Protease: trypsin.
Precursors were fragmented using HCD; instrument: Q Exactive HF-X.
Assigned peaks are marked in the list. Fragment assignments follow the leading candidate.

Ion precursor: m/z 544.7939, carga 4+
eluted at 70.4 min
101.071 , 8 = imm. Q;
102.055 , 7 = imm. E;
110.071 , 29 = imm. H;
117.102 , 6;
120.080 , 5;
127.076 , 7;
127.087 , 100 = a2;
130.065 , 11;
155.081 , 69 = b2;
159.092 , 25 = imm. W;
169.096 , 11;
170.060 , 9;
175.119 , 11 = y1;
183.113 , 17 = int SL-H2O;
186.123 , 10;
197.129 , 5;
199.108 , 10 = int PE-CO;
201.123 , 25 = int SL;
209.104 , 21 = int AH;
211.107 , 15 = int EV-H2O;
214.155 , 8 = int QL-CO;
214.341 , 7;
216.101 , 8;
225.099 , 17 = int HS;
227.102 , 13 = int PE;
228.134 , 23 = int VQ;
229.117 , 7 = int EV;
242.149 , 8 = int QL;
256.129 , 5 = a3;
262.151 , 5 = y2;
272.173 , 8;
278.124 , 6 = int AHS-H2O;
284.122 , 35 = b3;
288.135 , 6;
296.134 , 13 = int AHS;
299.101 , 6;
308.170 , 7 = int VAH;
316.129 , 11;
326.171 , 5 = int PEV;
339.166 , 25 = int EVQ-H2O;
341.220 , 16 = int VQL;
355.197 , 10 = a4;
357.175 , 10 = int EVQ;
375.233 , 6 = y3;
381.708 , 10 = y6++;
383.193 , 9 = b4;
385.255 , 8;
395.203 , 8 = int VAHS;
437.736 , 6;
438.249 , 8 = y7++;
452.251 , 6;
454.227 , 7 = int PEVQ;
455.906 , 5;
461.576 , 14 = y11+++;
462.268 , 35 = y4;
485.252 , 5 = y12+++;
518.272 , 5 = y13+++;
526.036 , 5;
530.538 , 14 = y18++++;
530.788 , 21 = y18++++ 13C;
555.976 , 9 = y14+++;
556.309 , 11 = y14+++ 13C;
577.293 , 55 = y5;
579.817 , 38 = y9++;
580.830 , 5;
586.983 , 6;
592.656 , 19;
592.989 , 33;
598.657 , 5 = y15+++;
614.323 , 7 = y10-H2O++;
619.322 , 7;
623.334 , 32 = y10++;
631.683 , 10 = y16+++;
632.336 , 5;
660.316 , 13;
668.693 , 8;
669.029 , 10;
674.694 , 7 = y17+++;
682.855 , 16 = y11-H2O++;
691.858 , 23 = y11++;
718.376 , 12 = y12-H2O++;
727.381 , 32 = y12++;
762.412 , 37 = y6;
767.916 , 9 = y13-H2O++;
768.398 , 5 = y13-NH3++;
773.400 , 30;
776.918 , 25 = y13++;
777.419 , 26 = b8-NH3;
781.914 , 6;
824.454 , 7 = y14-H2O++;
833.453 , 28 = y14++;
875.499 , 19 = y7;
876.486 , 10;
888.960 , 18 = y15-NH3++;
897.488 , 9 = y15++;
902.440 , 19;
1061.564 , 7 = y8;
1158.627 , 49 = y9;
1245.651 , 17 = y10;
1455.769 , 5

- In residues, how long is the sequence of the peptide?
  Its length is 19 residues.

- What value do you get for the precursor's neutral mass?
  It is 2175.146 Da, since (m/z − 1.00728) × 4 gives that value.

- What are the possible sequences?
  GPEVQLVAHSPWLK[Carbamidomethyl]DSLSR - 90%